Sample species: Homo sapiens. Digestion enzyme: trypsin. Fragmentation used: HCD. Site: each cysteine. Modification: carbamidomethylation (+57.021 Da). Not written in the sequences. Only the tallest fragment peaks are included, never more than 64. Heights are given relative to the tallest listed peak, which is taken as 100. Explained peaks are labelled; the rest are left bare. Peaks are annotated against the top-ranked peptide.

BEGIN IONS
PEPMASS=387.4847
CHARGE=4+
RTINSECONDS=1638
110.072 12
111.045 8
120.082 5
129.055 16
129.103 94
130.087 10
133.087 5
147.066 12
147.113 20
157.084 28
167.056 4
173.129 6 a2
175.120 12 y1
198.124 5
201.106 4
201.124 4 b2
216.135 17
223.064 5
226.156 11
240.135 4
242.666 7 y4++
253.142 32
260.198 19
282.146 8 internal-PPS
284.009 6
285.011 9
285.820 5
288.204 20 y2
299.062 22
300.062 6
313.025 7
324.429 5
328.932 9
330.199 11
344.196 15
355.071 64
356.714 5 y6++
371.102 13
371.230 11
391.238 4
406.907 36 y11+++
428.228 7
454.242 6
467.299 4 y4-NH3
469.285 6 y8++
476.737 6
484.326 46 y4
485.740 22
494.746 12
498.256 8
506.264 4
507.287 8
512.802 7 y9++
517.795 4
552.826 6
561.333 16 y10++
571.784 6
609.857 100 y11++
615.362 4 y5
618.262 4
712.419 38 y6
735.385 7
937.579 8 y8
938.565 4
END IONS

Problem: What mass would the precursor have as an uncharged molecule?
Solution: The m/z less the proton mass (1.00728), all multiplied by 4, is 1545.910 Da.

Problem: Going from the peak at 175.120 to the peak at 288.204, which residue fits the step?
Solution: Here the gap is 113.084, a match for leucine or isoleucine (L/I) with its residue mass of 113.084.

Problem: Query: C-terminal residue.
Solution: R, that is, arginine.

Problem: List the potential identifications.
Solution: ISKPPSPKPMPVIR (almost certain, 99%)

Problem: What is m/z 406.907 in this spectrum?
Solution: Assignment for m/z 406.907: y11+++, i.e. the last 11 residues (PPSPKPMPVIR), charge 3+.

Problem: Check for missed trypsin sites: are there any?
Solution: No missed sites.

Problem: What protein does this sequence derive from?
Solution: Tuftelin (TUFT1, Q9NNX1), residues 373 to 386.